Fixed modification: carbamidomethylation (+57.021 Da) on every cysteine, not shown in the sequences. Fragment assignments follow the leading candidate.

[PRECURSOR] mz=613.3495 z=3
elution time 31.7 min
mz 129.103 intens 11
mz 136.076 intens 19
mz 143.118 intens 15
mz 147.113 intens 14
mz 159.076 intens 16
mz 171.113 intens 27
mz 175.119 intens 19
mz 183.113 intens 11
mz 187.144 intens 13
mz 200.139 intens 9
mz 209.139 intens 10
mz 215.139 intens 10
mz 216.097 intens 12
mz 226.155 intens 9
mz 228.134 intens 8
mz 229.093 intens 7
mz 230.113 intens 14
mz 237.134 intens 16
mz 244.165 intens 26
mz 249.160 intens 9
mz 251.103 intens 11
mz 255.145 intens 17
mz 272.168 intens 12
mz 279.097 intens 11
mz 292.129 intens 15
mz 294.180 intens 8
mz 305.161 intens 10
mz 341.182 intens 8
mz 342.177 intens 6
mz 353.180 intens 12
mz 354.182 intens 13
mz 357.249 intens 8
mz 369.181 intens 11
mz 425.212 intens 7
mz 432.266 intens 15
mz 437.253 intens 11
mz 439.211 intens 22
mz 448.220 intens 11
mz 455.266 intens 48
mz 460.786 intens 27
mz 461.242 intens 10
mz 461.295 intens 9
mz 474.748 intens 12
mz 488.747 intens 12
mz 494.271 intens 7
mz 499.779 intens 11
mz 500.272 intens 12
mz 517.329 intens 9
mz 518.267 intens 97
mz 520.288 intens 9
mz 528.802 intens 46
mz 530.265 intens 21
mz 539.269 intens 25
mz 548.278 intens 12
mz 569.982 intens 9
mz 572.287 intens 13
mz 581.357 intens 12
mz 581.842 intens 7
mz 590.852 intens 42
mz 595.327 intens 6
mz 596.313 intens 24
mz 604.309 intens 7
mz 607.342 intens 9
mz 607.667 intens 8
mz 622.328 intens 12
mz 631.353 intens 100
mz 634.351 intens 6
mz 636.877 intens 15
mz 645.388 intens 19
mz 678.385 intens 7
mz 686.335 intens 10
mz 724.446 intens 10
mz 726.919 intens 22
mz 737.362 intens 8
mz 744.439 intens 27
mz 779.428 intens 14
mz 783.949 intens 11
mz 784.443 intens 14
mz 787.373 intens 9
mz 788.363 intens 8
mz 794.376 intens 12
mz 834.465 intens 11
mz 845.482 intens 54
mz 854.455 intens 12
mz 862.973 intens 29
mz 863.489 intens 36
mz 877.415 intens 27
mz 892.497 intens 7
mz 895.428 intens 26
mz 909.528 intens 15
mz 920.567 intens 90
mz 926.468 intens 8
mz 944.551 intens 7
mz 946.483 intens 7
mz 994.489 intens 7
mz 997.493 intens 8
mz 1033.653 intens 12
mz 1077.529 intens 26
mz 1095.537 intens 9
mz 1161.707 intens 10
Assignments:
m/z 129.10: y1-H2O
m/z 136.08: imm(Y)
m/z 143.12: a2
m/z 147.11: y1
m/z 171.11: b2
m/z 226.16: y2-H2O
m/z 244.17: y2
m/z 357.25: y3
m/z 369.18: b4-NH3
m/z 460.79: y8^2+
m/z 517.33: y9^2+
m/z 581.36: y10^2+
m/z 607.34: prec-H2O^3+
m/z 607.67: prec-NH3^3+
m/z 636.88: y11-NH3^2+
m/z 645.39: y11^2+
m/z 724.45: y6
m/z 726.92: y12^2+
m/z 787.37: b7-H2O
m/z 788.36: b7-NH3
m/z 834.47: y14^2+
m/z 854.46: y15-NH3^2+
m/z 862.97: y15^2+
m/z 920.57: y8
m/z 1033.65: y9
m/z 1161.71: y10
Peptide call: LGTNYQQLPVNRPLPK
Confidence: 0.99
Lower-ranked matches: none in contention
Mods: none
Mass error: +3.1 ppm
Bond coverage: 11 of 15
Source protein: Catalase (PSYICH_LOCUS2664, A0A9P0CLA0)
Location: 377-392
Organism: Psylliodes chrysocephalus
Observed mass: 1837.027 Da

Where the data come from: The sample analysed here came from Psylliodes chrysocephalus. Proteolytic enzyme: trypsin. Fragment spectra were generated by HCD and measured on Q Exactive.